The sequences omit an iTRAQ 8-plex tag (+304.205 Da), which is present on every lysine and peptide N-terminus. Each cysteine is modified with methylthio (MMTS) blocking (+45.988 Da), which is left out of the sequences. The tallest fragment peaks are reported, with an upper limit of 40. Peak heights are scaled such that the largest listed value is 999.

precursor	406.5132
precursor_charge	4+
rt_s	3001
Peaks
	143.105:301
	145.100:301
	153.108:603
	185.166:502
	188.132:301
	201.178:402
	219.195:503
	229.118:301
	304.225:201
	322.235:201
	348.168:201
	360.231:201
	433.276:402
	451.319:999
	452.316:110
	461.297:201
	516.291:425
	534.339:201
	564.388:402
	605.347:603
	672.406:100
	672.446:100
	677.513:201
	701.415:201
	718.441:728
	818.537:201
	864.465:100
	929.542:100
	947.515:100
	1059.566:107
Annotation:
mz,ion
433.276,b1+
451.319,y1+
605.347,b3+
701.415,b4-NH3+
718.441,b4+
929.542,b6-NH3+
Best candidate: QTALVELLK
Chance of being right: 0.95
Elemental formula: C60[13C]14H131N17[15N]2O20; Calculated monoisotopic mass: 1622.0228 Da; Mass error: +0.5 ppm; Matched intensity: 33%; Bond coverage: 4 of 8; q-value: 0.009; Protein: Albumin (ALB, P02769); Order not shown by the fragments: T2-A3, V5-L8

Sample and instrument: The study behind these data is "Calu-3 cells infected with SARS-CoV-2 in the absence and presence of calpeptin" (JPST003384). The sample analysed here came from Homo sapiens. Conditions of this sample: strain: Calu-3; material: cells. The proteins underwent trypsin digestion. Data acquired on TripleTOF 5600.